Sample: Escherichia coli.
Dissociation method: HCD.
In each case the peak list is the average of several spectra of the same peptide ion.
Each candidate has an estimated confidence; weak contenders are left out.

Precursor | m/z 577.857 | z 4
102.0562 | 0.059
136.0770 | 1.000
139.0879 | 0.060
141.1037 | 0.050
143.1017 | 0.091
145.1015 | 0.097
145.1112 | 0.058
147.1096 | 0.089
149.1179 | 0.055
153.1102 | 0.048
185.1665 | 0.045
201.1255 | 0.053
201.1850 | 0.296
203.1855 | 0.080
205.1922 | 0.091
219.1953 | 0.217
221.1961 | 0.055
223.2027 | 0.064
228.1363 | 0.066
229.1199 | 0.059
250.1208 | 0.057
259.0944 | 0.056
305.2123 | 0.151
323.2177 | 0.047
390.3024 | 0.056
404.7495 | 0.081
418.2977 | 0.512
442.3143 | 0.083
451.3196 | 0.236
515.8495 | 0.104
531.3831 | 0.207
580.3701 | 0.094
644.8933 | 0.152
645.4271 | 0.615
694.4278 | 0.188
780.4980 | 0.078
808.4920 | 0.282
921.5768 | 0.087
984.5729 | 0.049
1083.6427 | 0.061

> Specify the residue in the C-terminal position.
That is lysine (K).

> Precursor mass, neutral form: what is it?
Using (m/z − 1.00728) × 4, the mass is 2307.399 Da.

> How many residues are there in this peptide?
11 residues long.

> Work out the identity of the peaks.
136.08 (Y immonium), 645.43 (b3), 418.30 (b1), 808.49 (b4), 451.32 (y1), 531.38 (b2), 694.43 (y6^2), 644.89 (y5^2), 305.21 (intact tag), 515.85 (y3^2), 580.37 (y4^2), 921.58 (b5), 442.31 (y2^2), 780.50 (a4), 228.14 (internal IN), 229.12 (internal VE), 102.06 (E immonium), 259.09 (internal EE), 390.30 (a1), 201.13 (internal VE-CO)

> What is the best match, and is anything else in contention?
[+304.2054]-LINYLVEEFK[+304.2054]K[+304.2054]
ID confidence: 0.99

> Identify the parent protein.
Chaperone protein DnaK (dnaK, P0A6Y8), residues 236 to 246.